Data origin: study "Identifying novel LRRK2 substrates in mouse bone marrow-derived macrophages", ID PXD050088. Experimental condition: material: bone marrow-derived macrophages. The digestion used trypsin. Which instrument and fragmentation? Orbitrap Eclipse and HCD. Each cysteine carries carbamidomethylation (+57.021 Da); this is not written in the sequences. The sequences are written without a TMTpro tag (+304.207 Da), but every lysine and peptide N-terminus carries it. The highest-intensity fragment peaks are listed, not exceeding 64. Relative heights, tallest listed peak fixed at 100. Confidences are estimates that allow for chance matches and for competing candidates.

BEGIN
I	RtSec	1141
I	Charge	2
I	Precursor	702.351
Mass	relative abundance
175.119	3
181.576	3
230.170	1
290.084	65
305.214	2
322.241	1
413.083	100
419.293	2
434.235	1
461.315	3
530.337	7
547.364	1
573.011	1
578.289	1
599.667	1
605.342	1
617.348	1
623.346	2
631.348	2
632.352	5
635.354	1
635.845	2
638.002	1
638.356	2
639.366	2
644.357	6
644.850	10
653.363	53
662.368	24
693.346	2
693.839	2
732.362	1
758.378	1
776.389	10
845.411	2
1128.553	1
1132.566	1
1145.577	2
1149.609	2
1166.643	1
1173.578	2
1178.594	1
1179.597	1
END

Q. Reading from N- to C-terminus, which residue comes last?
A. Arginine (R).

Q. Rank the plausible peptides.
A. {"RS(ph)PTGSTASR": "99%"}

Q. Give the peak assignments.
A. 175.119 [y1], 305.214 [cleaved tag], 434.235 [y4], 461.315 [b1], 530.337 [b2-H3PO4], 578.289 [y6], 653.363 [precursor-H3PO4++], 693.346 [precursor-H2O++], 693.839 [precursor-NH3++], 758.378 [y8-H2O], 776.389 [y8], 845.411 [y9-H3PO4]